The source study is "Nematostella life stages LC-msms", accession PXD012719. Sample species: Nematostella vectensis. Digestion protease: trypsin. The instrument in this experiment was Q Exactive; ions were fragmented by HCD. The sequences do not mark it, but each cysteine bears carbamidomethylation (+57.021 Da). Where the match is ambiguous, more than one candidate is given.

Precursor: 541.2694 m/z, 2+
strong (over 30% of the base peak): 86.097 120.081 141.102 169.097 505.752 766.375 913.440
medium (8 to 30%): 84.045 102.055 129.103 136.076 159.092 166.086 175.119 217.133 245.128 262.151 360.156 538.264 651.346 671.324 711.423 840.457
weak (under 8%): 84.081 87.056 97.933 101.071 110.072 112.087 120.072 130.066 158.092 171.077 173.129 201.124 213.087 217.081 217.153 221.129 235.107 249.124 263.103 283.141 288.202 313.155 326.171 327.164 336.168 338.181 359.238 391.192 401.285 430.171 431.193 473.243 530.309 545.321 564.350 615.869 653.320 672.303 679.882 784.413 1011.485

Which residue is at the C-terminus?
It is arginine (R).

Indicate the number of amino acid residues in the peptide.
Its length is 9 residues.

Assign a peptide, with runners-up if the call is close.
APFDLFESR
Est. probability: 0.99

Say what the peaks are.
imm. F at 120.081; imm. L/I at 86.097; a2 at 141.102; y7 at 913.440; y6 at 766.375; y8²⁺ at 505.752; b2 at 169.097; y5 at 651.346; PF-CO internal at 217.133; y2 at 262.151; y4 at 538.264; y1 at 175.119; PFD internal at 360.156; PF internal at 245.128; imm. E at 102.055; imm. E-H2O at 84.045; y3 at 391.192; b4 at 431.193; FD internal at 263.103; PFDL internal at 473.243; imm. R-NH3 at 112.087; FD-CO internal at 235.107; ES internal at 217.081; y1-NH3 at 158.092